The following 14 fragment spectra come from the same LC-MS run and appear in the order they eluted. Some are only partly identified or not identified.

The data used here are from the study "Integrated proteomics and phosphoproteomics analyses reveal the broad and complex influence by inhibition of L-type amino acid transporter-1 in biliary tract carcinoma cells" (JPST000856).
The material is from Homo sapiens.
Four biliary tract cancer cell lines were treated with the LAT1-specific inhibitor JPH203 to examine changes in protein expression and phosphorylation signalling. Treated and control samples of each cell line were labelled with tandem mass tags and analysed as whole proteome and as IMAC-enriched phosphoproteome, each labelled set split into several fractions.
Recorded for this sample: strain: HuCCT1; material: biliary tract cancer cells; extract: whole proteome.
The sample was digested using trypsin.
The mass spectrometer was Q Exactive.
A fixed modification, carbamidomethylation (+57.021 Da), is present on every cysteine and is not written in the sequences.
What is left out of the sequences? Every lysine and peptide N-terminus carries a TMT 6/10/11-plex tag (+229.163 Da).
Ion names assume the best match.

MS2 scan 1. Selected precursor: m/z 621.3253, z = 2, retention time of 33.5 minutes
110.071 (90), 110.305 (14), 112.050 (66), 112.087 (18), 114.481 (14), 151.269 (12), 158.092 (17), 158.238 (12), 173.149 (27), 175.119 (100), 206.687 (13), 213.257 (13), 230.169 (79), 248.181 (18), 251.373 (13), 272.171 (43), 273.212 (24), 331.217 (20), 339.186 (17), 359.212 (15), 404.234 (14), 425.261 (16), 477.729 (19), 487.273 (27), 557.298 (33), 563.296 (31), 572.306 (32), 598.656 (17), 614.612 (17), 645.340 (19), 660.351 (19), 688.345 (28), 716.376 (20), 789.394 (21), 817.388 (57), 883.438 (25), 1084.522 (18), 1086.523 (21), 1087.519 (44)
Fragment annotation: no assignments
Interpretation: unknown

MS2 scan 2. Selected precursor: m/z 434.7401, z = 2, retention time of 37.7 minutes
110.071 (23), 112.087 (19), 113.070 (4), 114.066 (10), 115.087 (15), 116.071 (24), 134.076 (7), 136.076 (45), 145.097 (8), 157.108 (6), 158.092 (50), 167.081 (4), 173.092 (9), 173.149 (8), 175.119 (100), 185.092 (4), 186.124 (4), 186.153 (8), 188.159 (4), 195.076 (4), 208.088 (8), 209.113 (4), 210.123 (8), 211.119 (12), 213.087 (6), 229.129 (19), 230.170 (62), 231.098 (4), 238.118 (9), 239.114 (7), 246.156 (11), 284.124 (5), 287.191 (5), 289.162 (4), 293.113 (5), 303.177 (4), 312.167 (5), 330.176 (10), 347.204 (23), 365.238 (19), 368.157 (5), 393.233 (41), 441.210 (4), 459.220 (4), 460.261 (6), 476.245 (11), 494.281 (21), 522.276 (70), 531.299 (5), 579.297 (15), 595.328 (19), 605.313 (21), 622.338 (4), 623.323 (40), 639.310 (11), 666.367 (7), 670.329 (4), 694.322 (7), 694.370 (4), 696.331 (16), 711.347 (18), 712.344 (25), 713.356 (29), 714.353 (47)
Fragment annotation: no assignments
Interpretation: no confident match

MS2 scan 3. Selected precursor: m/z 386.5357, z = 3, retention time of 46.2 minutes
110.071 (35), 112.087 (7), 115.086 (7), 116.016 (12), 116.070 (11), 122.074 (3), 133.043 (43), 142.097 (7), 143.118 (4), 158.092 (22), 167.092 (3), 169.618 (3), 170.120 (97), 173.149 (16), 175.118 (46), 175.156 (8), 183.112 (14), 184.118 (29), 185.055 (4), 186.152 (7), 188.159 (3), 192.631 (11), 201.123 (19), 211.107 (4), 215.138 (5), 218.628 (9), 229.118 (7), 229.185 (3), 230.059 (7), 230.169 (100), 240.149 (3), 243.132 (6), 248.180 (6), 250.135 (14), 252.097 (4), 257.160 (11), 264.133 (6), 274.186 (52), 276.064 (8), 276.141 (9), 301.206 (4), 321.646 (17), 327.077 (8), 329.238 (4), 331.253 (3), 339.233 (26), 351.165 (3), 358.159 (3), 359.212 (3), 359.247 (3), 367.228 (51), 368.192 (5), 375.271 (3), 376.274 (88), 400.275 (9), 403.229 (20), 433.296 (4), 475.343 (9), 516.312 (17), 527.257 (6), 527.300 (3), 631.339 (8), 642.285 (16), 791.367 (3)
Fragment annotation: no assignments
Interpretation: no reliable match

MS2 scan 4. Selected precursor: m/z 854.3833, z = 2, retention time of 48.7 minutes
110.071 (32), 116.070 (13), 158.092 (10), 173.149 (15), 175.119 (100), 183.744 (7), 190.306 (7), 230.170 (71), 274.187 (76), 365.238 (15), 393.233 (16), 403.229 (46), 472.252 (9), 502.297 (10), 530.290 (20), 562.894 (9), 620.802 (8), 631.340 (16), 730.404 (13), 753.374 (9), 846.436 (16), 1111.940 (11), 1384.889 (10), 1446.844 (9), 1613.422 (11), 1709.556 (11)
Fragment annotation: no assignments
Interpretation: unassigned

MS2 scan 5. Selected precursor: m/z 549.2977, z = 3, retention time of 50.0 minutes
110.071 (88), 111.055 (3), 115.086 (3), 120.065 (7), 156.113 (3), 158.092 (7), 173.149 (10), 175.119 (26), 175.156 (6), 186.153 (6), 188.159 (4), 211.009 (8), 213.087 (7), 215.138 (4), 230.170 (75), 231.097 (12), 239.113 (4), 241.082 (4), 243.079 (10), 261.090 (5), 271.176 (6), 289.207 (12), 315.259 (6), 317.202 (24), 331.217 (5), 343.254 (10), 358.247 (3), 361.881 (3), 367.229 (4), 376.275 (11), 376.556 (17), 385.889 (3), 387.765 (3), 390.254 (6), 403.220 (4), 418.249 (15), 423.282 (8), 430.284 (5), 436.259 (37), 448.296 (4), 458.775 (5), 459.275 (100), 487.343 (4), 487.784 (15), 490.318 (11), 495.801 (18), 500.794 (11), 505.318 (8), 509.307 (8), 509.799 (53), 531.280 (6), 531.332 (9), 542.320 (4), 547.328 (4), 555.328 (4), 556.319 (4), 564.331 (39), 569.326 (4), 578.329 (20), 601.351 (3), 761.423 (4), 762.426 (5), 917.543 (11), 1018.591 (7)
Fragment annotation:
120.065,y1 +T
358.247,b2(2+) +KQ
917.543,b4 +SD
459.275,b4(2+)
1018.591,b5 +T
509.799,b5(2+)
578.329,b6(2+) +H
231.097,y2-H2O
500.794,b5-H2O(2+)
569.326,b6-H2O(2+)
110.071,imm H
230.170,cleaved tag
Interpretation: KQSDTHLEET
Chance of being right: 40%

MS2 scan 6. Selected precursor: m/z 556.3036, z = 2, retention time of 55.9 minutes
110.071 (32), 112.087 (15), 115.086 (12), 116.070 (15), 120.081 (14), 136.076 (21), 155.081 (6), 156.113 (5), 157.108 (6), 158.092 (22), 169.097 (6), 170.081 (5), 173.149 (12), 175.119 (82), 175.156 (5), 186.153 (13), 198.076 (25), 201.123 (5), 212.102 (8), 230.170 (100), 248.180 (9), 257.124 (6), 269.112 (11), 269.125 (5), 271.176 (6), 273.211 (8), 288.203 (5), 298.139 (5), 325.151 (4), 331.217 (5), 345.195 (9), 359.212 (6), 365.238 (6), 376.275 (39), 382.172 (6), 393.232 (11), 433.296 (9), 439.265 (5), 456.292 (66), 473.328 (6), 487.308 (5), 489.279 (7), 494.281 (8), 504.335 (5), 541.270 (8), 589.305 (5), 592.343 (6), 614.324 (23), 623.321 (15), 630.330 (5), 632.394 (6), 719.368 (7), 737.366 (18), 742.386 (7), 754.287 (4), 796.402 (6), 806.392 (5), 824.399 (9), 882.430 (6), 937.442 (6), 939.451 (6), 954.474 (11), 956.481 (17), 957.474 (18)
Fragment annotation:
175.119,y1 +R
288.203,y2 +L
489.279,y4 +NS
719.368,y6 +TE
393.232,b1 +Y
494.281,b2 +T
623.321,b3 +E
737.366,b4 +N
824.399,b5 +S
157.108,y1-H2O
158.092,y1-NH3
271.176,y2-NH3
806.392,b5-H2O
365.238,a1
796.402,a5
112.087,imm R-NH3
136.076,imm Y
230.170,cleaved tag
Interpretation: YTENSLR
Chance of being right: 85%
Mods: only the fixed ones
Chemical formula: C45[13C]4H79N12[15N]O16

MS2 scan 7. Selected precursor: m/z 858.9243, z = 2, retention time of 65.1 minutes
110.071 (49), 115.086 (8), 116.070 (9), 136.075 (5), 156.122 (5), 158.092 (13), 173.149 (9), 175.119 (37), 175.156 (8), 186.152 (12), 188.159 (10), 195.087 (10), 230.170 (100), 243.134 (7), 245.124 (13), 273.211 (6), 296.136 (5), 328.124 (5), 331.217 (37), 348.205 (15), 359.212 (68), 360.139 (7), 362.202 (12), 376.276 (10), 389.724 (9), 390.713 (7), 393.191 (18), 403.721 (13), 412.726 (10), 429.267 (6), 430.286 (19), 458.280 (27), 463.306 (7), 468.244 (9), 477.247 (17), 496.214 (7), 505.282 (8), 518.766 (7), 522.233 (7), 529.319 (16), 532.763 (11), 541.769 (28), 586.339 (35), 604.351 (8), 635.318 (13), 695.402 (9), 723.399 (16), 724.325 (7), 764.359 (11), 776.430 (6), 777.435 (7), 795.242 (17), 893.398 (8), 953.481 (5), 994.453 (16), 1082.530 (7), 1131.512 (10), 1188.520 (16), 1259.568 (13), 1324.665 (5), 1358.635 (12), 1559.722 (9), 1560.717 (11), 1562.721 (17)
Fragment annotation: no assignments
Interpretation: not identified

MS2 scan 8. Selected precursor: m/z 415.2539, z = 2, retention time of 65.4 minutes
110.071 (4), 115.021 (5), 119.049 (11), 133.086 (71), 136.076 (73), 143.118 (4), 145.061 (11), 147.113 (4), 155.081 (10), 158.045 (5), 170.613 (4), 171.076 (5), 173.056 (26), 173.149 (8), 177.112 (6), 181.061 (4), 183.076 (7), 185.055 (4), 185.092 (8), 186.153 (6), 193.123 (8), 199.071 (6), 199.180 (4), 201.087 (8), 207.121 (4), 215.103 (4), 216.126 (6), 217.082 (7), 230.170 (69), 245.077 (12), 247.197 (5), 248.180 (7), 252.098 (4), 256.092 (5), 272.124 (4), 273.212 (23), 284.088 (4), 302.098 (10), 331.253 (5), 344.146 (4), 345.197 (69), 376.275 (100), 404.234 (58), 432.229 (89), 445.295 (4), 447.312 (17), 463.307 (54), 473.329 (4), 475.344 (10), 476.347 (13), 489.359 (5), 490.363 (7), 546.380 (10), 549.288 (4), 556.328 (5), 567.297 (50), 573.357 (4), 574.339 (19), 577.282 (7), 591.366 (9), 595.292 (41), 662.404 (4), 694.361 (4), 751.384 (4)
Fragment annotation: no assignments
Interpretation: none found

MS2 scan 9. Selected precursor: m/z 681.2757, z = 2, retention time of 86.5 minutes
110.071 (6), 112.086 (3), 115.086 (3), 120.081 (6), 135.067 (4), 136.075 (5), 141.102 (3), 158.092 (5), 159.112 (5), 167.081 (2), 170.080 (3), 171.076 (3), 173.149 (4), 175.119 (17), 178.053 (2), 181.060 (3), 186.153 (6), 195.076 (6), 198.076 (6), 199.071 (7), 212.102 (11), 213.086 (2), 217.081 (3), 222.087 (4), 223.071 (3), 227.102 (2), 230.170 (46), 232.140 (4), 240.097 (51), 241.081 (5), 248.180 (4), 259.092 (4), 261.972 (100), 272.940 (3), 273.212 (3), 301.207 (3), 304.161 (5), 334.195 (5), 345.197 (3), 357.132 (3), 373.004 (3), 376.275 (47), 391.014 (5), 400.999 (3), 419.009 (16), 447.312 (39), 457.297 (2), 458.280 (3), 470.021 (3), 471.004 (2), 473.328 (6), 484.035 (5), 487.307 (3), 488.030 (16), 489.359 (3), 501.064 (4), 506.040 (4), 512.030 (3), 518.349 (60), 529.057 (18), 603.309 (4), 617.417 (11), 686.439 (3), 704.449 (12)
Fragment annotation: no assignments
Interpretation: unassigned

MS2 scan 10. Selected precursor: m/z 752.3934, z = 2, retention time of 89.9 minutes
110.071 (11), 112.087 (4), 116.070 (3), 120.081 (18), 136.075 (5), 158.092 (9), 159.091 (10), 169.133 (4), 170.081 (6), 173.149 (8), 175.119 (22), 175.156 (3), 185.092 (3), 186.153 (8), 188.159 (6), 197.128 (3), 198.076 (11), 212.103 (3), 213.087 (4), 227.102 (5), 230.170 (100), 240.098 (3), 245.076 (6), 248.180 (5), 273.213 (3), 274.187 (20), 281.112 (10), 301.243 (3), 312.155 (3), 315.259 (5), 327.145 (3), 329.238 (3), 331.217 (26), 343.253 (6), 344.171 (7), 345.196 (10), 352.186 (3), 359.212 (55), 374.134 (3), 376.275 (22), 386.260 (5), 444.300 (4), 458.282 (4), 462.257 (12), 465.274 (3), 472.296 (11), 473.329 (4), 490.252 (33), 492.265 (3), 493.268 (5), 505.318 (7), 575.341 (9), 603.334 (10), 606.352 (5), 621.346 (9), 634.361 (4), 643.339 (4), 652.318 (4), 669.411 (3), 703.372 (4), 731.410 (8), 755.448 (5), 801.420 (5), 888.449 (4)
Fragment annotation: no assignments
Interpretation: unassigned

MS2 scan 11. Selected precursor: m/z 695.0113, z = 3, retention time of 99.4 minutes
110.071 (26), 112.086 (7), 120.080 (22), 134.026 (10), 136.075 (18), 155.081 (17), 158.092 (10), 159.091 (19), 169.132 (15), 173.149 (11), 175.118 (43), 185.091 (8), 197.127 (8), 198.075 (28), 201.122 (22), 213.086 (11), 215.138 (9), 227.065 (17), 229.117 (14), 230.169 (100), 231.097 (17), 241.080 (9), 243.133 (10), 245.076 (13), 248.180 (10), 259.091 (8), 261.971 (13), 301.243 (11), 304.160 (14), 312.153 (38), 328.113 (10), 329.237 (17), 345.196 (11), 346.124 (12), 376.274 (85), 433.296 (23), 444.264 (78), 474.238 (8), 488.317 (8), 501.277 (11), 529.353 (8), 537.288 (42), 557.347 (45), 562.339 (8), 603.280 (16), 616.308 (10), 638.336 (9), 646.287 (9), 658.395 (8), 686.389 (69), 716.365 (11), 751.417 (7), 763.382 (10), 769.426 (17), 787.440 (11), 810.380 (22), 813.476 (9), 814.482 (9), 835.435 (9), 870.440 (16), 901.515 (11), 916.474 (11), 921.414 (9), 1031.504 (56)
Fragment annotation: no assignments
Interpretation: none found

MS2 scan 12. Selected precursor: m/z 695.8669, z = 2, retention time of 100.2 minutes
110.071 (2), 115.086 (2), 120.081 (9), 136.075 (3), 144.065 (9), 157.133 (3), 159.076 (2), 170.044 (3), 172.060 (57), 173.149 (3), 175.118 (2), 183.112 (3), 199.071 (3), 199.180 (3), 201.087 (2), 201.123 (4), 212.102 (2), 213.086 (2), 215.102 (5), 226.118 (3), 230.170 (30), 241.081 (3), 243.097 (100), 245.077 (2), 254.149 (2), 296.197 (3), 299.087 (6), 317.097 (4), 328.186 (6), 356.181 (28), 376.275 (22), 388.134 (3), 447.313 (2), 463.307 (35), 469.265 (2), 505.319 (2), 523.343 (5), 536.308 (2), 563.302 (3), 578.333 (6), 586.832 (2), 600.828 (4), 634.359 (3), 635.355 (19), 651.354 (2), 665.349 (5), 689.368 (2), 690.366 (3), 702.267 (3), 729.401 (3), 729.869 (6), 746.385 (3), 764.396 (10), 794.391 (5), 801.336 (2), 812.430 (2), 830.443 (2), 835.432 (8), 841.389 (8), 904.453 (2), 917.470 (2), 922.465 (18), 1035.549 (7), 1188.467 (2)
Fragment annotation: no assignments
Interpretation: no peptide assigned

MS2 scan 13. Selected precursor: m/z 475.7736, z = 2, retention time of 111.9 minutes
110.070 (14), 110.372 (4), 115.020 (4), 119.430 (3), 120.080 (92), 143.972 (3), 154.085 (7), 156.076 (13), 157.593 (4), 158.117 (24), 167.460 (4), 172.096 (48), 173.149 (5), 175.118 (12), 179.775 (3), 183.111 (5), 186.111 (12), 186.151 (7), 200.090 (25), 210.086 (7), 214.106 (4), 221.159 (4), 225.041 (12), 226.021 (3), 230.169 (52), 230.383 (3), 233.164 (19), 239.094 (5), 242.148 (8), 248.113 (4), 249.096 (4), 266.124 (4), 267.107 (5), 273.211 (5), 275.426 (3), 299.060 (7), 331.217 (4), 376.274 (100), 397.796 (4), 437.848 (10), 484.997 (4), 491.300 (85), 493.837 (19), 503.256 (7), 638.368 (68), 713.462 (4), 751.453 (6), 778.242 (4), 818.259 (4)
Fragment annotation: no assignments
Interpretation: not identified

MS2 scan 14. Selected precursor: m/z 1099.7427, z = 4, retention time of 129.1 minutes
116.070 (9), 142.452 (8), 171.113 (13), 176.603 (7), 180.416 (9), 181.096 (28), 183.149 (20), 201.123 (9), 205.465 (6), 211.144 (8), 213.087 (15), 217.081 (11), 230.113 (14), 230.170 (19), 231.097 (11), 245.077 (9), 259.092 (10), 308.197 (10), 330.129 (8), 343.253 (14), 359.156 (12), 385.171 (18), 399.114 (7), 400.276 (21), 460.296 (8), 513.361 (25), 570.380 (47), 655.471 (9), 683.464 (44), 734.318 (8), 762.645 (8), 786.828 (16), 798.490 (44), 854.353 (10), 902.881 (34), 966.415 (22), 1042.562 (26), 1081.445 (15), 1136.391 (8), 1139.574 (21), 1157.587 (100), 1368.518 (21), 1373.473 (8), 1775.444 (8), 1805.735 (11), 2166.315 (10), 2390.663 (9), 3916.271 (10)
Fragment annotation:
966.415,y8
1081.445,y9 +D
1368.518,y12 +GDD
854.353,y15(2+) +PLE
902.881,y16(2+) +P
343.253,b1 +L
400.276,b2 +G
513.361,b3 +L
570.380,b4 +G
683.464,b5 +I
798.490,b6 +D
1042.562,b8 +ED
1157.587,b9 +D
1139.574,b9-H2O
655.471,a5
171.113,GL internal
183.149,PL-CO internal
201.123,VT internal
211.144,PL internal
213.087,DP internal
217.081,DT internal
230.113,SAA internal
231.097,TE internal
245.077,DE internal
259.092,EE internal
308.197,PPL internal
385.171,DPTA internal
230.170,cleaved tag
Interpretation: LGLGIDEDDPTADDTSAAVTEEM(+15.99)PPLEGDDDTSRMEEVD
Chance of being right: 90%
Mods: oxidation on M23
Chemical formula: C176[13C]4H284N43[15N]O79S2